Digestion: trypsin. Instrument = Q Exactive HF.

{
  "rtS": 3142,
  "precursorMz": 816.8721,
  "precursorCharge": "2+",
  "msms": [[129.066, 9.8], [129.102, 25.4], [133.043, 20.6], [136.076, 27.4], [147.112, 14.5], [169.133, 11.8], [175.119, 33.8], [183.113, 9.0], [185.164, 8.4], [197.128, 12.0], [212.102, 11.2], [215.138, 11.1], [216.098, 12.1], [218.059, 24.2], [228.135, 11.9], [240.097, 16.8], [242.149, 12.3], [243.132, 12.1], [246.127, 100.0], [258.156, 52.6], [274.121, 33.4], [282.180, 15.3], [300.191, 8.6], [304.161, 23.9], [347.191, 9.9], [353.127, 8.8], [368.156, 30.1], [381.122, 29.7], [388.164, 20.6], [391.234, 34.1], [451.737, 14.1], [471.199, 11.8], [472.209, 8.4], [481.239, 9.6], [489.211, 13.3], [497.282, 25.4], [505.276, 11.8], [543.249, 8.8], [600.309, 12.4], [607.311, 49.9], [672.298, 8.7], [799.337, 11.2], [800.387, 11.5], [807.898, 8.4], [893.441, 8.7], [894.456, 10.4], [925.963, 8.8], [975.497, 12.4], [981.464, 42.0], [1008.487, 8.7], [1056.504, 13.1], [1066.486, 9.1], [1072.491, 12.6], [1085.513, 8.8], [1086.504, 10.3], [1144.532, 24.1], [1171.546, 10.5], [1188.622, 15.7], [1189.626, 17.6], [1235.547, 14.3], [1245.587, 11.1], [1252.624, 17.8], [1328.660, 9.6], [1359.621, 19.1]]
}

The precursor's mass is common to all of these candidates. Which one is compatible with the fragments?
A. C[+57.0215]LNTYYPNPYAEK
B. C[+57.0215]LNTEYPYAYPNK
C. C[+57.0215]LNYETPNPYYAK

A, peptide C[+57.0215]LNTYYPNPYAEK. Matching b and y ions: 10 for A, 7 for B and 5 for C.

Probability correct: 99%
Assignments:
  129.102 y1-H2O
  133.043 a1
  136.076 imm Y
  147.112 y1
  246.127 a2
  274.121 b2
  347.191 y3
  388.164 b3
  471.199 b4-H2O
  489.211 b4
  607.311 y5
  672.298 PNPYAE internal
  800.387 y7-H2O
  981.464 y8
  1144.532 y9
  1245.587 y10
  1359.621 y11
Probably co-isolated: C[+57.0215]GYPVYAAEQM[+15.9949]ISK/2 at m/z 816.87, with b2 218.059, b3 381.122, y8 893.441, y9 1056.504, y11 1252.624